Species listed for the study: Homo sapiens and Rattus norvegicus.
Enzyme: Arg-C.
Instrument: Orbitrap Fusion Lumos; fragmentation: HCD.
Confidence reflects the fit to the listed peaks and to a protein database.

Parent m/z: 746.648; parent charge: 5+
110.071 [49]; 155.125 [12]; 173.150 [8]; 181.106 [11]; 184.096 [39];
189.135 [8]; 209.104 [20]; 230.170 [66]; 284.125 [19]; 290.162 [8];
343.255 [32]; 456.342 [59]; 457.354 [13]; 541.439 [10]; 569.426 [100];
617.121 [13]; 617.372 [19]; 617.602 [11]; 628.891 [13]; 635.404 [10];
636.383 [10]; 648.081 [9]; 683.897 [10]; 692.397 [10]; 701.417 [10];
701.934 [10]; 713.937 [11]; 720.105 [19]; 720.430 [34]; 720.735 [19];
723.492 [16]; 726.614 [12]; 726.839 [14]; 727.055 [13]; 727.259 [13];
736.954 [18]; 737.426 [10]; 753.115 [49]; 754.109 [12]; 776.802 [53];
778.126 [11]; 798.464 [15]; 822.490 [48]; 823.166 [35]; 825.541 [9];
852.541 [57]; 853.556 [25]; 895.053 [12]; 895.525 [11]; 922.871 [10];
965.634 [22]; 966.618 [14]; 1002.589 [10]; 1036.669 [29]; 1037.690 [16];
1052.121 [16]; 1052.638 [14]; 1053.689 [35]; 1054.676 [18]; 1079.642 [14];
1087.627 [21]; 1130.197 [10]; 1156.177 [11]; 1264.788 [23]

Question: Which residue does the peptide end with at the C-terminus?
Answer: K = lysine.

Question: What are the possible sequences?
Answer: (tmt)-LLLPGELAK(succ)HAVSEGTK(tmt)AVTK(tmt)YTSAK(tmt) (strong)

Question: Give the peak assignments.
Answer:
| m/z | ion |
|---|---|
| 110.071 | Imm-H |
| 209.104 | int HA |
| 230.170 | cleaved tag |
| 284.125 | int PGE |
| 343.255 | b1 |
| 456.342 | b2 |
| 541.439 | a3 |
| 569.426 | b3 |
| 617.372 | y4-H2O |
| 628.891 | y7++ |
| 635.404 | y4 |
| 648.081 | y12+++ |
| 701.417 | b10++ |
| 713.937 | y9++ |
| 720.105 | y14+++ |
| 723.492 | b5 |
| 736.954 | b11++ |
| 753.115 | y15+++ |
| 776.802 | y16+++ |
| 798.464 | y5 |
| 822.490 | y17+++ |
| 852.541 | b6 |
| 965.634 | b7 |
| 1036.669 | b8 |
| 1079.642 | y14++ |
| 1156.177 | y16-NH3++ |
| 1264.788 | b9 |

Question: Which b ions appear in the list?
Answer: b1, b2, b3, b5, b6, b7, b8, b9, b10 and b11.

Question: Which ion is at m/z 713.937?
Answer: Ion y9++ is the peak at m/z 713.937: the last 9 residues (AVTKYTSAK), charge 2+.